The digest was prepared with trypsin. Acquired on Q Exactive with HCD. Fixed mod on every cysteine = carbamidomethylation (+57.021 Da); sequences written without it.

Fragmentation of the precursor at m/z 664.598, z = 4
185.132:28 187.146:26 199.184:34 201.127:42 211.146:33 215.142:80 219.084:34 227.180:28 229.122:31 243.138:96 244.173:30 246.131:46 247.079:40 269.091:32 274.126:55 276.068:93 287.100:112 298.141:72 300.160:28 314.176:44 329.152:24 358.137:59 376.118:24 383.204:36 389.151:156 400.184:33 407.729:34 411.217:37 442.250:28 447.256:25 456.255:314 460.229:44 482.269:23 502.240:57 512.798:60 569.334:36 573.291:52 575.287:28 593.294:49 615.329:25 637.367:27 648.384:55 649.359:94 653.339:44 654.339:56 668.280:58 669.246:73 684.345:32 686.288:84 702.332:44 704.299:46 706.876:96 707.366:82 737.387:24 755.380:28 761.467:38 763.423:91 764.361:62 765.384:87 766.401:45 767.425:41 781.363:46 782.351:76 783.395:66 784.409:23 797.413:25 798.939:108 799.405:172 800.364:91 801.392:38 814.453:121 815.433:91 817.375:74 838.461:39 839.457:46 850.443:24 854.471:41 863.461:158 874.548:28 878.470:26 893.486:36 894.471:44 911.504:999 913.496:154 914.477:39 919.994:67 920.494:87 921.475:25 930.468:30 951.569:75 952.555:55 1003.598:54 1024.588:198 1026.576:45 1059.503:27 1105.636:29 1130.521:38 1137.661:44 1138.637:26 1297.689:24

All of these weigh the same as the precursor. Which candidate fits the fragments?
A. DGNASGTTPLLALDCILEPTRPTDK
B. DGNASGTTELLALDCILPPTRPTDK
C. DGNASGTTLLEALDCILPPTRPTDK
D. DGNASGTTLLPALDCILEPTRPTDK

C. Matches (b and y ions) = 4 for A, 16 for B, 20 for C and 8 for D.

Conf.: very strong, 99%
Assigned peaks: {"internal AL": 185.132, "internal TL-CO": 187.146, "internal LD-CO": 201.127, "internal LP": 211.146, "internal TL": 215.142, "internal LD": 229.122, "internal LE": 243.138, "internal CI-CO": 246.131, "b3-H2O": 269.091, "internal CI": 274.126, "internal DC": 276.068, "b3": 287.100, "y5-NH3²⁺": 300.160, "internal LEA": 314.176, "b4": 358.137, "internal LDC": 389.151, "y7²⁺": 407.729, "y8-H2O²⁺": 447.256, "y8²⁺": 456.255, "internal LDCI": 502.240, "y9²⁺": 512.798, "y10²⁺": 569.334, "y11²⁺": 649.359, "b8-H2O": 686.288, "b8": 704.299, "y12²⁺": 706.876, "y13²⁺": 763.423, "y7-NH3": 797.413, "y14²⁺": 798.939, "b9-NH3": 800.364, "y7": 814.453, "b9": 817.375, "y15²⁺": 863.461, "y8-H2O": 893.486, "y8-NH3": 894.471, "y8": 911.504, "y16²⁺": 919.994, "y16²⁺ iso1": 920.494, "b10": 930.468, "y9": 1024.588, "b11": 1059.503, "b12": 1130.521, "y10": 1137.661, "y11": 1297.689}